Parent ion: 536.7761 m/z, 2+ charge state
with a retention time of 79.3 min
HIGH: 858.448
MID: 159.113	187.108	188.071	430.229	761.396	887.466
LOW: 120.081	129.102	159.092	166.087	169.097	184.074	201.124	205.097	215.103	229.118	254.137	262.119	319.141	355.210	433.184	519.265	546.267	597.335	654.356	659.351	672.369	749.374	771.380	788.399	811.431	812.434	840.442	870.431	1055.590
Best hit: DVPTRLEGW
How sure: 99%
Bond coverage: 4 of 8
From protein: Sphingolipid delta(4)-desaturase/C4-monooxygenase DES2 (DEGS2, Q6QHC5)
Location: 143-151
Neutral mass: 1071.538 Da
Order not fixed by the main ion series: D1-V2, T4-E7
Ions assigned:
ion	m/z
y7	858.45
a2	187.11
y6	761.40
internal-PTRLEG	654.36
internal-PTRLE	597.34
y7-H2O	840.44
y1	205.10
y2	262.12
W immonium	159.09
b7	811.43
b2	215.10
internal-PTR	355.21

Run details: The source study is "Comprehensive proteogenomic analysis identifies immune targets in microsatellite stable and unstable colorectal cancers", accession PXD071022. Sample source (organism): Homo sapiens. Experimental condition: material: primary tumor tissue (large intestine); clinical group: colorectal adenocarcinoma; extract: HLA class I peptides (W6/32 immunoprecipitation). Was there a digestion step? No, the peptides were measured without protease treatment. Which instrument? Orbitrap Ascend.